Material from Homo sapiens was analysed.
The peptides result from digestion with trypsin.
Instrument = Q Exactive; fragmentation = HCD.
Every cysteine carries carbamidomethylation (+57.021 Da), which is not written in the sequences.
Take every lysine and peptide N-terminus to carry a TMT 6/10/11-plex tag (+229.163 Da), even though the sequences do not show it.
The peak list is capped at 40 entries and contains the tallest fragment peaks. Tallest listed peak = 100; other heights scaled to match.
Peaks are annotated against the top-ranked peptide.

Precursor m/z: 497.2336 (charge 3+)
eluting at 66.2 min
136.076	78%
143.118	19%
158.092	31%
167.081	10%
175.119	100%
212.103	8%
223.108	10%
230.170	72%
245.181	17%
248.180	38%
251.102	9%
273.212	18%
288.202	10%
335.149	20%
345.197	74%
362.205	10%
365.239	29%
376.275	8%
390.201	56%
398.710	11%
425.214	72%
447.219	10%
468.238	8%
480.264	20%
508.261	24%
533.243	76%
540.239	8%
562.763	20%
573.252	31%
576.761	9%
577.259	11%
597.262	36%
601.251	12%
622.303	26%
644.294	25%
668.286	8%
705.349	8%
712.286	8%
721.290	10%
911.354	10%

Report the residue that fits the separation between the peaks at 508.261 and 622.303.
The step is 114.042; asparagine (N) has residue mass 114.043 and matches it.

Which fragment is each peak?
175.119 is y1+ | 425.214 is y3+ | 540.239 is y4+ | 597.262 is y5+ | 712.286 is y6+ | 573.252 is y9++ | 345.197 is b1+ | 508.261 is b2+ | 622.303 is b3+ | 447.219 is b5++ | 533.243 is b7++ | 576.761 is b8++ | 158.092 is y1-NH3+ | 480.264 is a2+ | 223.108 is int(SY-CO) | 251.102 is int(SY) | 136.076 is imm Y | 230.170 is cleaved tag | 577.259 is b8++ isotope

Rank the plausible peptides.
DYNRDGDSYR
How sure: 0.99

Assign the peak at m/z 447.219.
Peak at m/z 447.219, assigned b5++: the first 5 residues (DYNRD), charge 2+.